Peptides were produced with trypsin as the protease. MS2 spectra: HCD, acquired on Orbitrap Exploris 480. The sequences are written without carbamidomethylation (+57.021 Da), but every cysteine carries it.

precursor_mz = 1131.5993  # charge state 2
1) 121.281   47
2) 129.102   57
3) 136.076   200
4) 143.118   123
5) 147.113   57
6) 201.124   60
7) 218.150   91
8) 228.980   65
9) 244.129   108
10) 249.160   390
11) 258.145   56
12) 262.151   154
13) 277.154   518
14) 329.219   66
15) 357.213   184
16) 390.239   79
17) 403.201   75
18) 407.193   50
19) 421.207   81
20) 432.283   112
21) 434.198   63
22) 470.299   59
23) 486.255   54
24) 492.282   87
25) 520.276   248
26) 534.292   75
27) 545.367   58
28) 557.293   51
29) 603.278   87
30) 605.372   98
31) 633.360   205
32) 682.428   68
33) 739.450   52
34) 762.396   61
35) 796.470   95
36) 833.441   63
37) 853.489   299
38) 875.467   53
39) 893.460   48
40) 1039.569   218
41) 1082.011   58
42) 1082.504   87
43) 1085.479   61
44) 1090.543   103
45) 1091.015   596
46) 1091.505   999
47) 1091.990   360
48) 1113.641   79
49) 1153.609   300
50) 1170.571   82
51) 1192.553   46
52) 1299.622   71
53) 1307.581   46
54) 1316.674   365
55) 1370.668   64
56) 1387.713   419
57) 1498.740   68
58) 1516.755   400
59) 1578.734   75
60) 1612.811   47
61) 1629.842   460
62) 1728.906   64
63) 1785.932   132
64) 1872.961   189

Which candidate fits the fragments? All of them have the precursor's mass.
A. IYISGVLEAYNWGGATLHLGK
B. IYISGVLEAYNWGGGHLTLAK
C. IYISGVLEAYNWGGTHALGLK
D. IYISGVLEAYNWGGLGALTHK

Answer: B
Matched b and y fragment ions: 18 for A, 22 for B, 18 for C and 18 for D.

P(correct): 99%
Fragment ions:
mz,ion
147.113,y1
218.150,y2
432.283,y4
545.367,y5
682.428,y6
739.450,y7
796.470,y8
853.489,y9
1039.569,y10
1153.609,y11
1316.674,y12
1387.713,y13
1516.755,y14
1629.842,y15
1728.906,y16
1785.932,y17
893.460,y17^2+
1872.961,y18
277.154,b2
390.239,b3
534.292,b5
633.360,b6
129.102,y1-H2O
201.124,y2-NH3
1498.740,y14-H2O
1612.811,y15-NH3
249.160,a2
244.129,internal SGV
258.145,internal ISG
357.213,internal ISGV
421.207,internal YISG
136.076,immonium Y